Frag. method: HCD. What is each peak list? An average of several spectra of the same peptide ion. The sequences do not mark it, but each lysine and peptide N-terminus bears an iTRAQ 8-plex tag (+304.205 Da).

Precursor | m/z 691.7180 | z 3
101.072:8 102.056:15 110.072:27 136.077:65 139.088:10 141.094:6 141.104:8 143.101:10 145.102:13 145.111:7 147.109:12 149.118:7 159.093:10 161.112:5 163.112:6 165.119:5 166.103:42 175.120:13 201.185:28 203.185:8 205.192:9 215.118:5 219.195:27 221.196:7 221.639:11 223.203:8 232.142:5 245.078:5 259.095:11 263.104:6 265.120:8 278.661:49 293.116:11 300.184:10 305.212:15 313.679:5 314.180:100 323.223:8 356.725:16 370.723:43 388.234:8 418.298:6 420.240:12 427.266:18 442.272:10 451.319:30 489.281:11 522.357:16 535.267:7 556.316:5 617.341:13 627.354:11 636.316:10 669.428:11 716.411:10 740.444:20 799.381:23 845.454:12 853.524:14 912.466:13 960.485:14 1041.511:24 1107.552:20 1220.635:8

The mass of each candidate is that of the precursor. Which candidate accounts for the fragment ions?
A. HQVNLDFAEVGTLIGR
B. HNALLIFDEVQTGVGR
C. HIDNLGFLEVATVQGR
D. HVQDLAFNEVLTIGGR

B, HNALLIFDEVQTGVGR. Matched b and y ions stand at 4 for A, 20 for B, 4 for C and 4 for D.

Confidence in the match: high
Peak identities: 175.12 -> y1+ | 232.14 -> y2+ | 388.23 -> y4+ | 489.28 -> y5+ | 617.34 -> y6+ | 716.41 -> y7+ | 845.45 -> y8+ | 960.49 -> y9+ | 1107.55 -> y10+ | 1220.64 -> y11+ | 442.27 -> b1+ | 221.64 -> b1++ | 556.32 -> b2+ | 278.66 -> b2++ | 627.35 -> b3+ | 314.18 -> b3++ | 740.44 -> b4+ | 370.72 -> b4++ | 853.52 -> b5+ | 427.27 -> b5++ | 215.12 -> y2-NH3+ | 245.08 -> int DE | 263.10 -> int FD | 101.07 -> Q immonium | 102.06 -> E immonium | 110.07 -> H immonium | 305.21 -> whole tag